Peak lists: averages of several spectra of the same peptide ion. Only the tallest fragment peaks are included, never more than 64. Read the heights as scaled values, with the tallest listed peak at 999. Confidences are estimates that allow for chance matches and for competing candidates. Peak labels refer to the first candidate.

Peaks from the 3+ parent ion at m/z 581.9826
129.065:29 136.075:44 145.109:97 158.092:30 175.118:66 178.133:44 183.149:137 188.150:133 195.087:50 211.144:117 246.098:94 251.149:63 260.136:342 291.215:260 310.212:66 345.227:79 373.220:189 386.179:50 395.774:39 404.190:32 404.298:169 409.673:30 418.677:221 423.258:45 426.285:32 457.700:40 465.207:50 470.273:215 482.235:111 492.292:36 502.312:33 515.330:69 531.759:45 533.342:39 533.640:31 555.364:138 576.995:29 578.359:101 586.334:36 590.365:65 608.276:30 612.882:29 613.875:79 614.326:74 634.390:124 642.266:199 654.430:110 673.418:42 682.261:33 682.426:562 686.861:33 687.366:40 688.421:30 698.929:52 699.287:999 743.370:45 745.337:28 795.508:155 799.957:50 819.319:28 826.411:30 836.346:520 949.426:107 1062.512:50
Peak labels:
* 175.12 = y1 +R
* 482.24 = y4 +YGS
* 642.27 = y5 +C(cam)
* 699.29 = y6 +G
* 836.35 = y7 +H
* 418.68 = y7²⁺
* 949.43 = y8 +L
* 1062.51 = y9 +L
* 531.76 = y9²⁺
* 260.14 = b1 +(itraq4)-D
* 373.22 = b2 +I
* 470.27 = b3 +P
* 682.43 = b5 +IV
* 795.51 = b6 +L
* 158.09 = y1-NH3
* 465.21 = y4-NH3
* 682.26 = y6-NH3
* 819.32 = y7-NH3
* 409.67 = y7-H2O²⁺
* 345.23 = a2
* 654.43 = a5
* 183.15 = internal-IP-CO
* 195.09 = internal-HG
* 211.14 = internal-IP
* 251.15 = internal-LH
* 310.21 = internal-PIV
* 136.08 = Imm-Y
* 145.11 = tag ion
Candidate sequences: {"(itraq4)-DIPIVLLHGC(cam)YGSR": 0.99}
Theoretical neutral mass: 1742.9260 Da | Bonds covered: 10 of 13 | Order not fixed by the main ion series: I4-V5, Y11-S13

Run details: Sampled organism(s): Plasmodium falciparum. The spectra were recorded with HCD fragmentation.